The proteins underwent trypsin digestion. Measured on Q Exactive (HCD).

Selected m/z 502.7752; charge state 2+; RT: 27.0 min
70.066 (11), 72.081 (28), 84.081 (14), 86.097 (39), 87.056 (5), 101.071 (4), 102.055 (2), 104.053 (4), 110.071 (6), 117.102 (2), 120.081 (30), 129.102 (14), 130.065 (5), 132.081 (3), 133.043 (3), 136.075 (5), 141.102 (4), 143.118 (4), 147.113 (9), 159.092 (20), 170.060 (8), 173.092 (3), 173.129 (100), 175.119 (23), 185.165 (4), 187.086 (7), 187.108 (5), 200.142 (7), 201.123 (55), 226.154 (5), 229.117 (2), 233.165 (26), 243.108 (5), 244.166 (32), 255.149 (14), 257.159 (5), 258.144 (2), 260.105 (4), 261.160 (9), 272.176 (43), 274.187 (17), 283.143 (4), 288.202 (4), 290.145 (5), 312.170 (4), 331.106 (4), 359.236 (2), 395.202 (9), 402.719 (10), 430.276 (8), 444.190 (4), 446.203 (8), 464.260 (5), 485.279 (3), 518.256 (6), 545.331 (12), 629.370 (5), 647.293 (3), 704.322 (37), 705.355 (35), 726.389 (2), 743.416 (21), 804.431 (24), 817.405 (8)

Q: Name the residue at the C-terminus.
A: Lysine (K).

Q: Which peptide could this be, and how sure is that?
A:
1. SLVC(cam)STLPK	99%

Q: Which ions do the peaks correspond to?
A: y1 = 147.113; y2 = 244.166; y5 = 545.331; y6 = 705.355; y7 = 804.431; y7^2 = 402.719; b2 = 201.123; y1-18 = 129.102; y2-18 = 226.154; a2 = 173.129; internal VC(cam) = 260.105; immonium P = 70.066; immonium V = 72.081; immonium K-17 = 84.081; immonium L/I = 86.097; immonium C(cam) = 133.043

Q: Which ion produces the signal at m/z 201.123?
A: That's b2 at m/z 201.123, in other words the first 2 residues (SL), charge 1+.

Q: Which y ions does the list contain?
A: y1, y2, y5, y6 and y7.

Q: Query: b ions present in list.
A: b2.

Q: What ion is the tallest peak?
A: m/z 173.129 is identified as a2, representing the first 2 residues (SL), charge 1+, minus CO.